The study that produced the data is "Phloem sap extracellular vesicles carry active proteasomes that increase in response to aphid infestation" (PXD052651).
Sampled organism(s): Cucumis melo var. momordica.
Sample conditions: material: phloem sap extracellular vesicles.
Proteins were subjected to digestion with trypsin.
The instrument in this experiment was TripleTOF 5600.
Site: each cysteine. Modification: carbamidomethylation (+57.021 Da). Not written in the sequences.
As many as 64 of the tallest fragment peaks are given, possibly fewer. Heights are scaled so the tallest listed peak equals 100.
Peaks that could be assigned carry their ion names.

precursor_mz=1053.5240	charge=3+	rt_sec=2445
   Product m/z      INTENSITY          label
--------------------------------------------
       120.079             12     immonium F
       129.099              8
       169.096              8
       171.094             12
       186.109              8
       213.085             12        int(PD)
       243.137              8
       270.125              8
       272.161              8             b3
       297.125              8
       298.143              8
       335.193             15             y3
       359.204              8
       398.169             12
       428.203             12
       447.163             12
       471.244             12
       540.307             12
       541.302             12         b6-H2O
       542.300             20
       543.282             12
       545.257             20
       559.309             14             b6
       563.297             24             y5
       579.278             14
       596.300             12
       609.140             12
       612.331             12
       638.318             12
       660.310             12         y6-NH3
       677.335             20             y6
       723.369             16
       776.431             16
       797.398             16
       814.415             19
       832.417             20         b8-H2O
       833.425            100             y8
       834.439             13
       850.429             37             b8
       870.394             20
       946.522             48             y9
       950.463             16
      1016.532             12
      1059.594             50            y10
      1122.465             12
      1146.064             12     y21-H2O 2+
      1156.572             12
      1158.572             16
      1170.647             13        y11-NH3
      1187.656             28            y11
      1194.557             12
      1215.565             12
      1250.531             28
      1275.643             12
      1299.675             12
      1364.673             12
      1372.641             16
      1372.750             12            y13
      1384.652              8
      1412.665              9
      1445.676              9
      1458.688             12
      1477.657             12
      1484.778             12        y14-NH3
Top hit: ASLSSLYQPDSM[Oxidation]LTFEGQQILGVNDISTK (90%)
Formula: C137H220N34O49S; Calculated mass: 3157.5489 Da; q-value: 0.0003; Protein match: Nuclear transport factor 2 (E5676_scaffold248G005990, A0A5D3BKX8)